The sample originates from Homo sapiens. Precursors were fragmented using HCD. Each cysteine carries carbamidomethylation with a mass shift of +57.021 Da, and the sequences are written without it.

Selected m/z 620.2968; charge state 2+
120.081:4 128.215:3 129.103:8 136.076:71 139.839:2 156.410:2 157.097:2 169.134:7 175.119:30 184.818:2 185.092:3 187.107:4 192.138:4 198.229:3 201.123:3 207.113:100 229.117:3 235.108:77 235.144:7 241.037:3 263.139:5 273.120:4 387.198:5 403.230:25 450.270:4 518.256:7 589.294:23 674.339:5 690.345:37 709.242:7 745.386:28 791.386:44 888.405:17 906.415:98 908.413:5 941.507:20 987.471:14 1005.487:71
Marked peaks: 136.076 (imm(Y)) | 175.119 (y1+) | 201.123 (int DL-CO) | 207.113 (a2+) | 229.117 (int DL) | 235.108 (b2+) | 235.144 (int YV-CO) | 263.139 (int YV) | 273.120 (y2-NH3+) | 387.198 (y7-H2O++) | 403.230 (y3+) | 518.256 (y4+) | 589.294 (y5+) | 690.345 (y6+) | 791.386 (y7+) | 888.405 (y8-H2O+) | 906.415 (y8+) | 987.471 (y9-H2O+) | 1005.487 (y9+)
What it could be:
1. AYVDTTADLDR: 99%
Modifications: none
Chemical formula: C52H82N14O21
Cleavages seen: 8 of 10
Source protein: Spermatogenesis-associated serine-rich protein 1 (SPATS1, Q496A3)
Residues: 93-103
Organism: Homo sapiens
Order taken from the database: A1-Y2, L9-D10